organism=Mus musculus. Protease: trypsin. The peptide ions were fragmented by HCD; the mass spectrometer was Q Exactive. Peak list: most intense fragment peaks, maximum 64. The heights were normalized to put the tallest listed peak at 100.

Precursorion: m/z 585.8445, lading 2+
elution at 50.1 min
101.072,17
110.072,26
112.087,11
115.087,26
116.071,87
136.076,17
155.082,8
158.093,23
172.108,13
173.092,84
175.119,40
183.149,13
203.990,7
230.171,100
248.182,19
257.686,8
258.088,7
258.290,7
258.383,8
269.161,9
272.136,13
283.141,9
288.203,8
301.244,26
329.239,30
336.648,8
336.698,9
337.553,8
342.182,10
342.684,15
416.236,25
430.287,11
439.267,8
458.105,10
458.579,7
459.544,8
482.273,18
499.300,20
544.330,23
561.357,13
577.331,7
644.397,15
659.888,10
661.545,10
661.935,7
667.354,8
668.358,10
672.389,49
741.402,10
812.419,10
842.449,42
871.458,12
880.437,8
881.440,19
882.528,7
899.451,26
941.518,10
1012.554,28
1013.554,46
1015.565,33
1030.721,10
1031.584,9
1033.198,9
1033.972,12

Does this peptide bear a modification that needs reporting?
Yes, it carries a TMT 6/10/11-plex tag on the N-terminus.

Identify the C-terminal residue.
Arginine, symbol R.

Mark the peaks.
Q immonium (101.072), R-NH3 immonium (112.087), y1-NH3 (158.093), y1 (175.119), tag ion (230.171), y3-NH3 (272.136), a1 (301.244), b1 (329.239), b2 (430.287), y5-NH3 (482.273), y5 (499.300), b3 (544.330), prec-NH3++ (577.331), a4 (644.397), b4 (672.389), y7 (741.402), y8 (842.449), b6 (882.528)

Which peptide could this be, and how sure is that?
[+229.1629]-VTNQPLGGR (99%)

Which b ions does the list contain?
b1, b2, b3, b4 and b6.